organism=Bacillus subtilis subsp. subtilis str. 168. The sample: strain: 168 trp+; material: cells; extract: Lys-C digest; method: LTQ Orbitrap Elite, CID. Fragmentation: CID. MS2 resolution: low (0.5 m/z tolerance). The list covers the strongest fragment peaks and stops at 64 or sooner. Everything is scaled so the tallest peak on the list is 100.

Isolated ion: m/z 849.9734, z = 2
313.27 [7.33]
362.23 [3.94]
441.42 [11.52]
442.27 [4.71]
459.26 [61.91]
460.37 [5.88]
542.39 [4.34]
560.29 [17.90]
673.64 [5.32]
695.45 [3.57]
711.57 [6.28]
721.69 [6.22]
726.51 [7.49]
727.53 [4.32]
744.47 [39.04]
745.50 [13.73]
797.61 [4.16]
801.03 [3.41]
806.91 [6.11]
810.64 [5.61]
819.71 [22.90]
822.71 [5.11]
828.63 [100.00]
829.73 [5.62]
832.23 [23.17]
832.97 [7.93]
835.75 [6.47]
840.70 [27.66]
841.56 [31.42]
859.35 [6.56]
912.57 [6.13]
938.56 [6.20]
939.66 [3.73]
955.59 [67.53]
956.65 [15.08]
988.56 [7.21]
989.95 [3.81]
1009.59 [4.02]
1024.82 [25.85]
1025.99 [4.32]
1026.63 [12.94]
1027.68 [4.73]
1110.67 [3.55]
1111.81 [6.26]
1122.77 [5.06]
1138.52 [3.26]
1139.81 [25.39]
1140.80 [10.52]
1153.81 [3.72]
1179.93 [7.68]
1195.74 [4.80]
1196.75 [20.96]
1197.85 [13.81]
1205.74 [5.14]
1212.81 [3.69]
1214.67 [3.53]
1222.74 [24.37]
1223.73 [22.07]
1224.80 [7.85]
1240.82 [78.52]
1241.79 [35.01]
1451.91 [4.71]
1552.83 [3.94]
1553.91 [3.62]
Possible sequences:
1. [Carbamyl]-LTARLIEDALTPNTK, 0.80
2. none of these, 0.20
Precursor neutral mass: 1697.932 Da
Identified fragments:
362.23	y3
441.42	y4-H2O
459.26	y4
460.37	y4 M+1
560.29	y5
673.64	y6
711.57	b6
721.69	y13++
744.47	y7
745.50	y7 M+1
822.71	b7-H2O
840.70	b7
938.56	b8-NH3
939.66	b8-NH3 M+1
955.59	b8
956.65	b8 M+1
988.56	y9
1009.59	b9-NH3
1026.63	b9
1027.68	b9 M+1
1111.81	a10
1122.77	b10-NH3
1139.81	b10
1140.80	b10 M+1
1196.75	y11-H2O
1197.85	y11-H2O M+1
1212.81	a11
1214.67	y11
1222.74	b11-H2O
1240.82	b11
1241.79	b11 M+1
1451.91	b13
1552.83	b14
1553.91	b14 M+1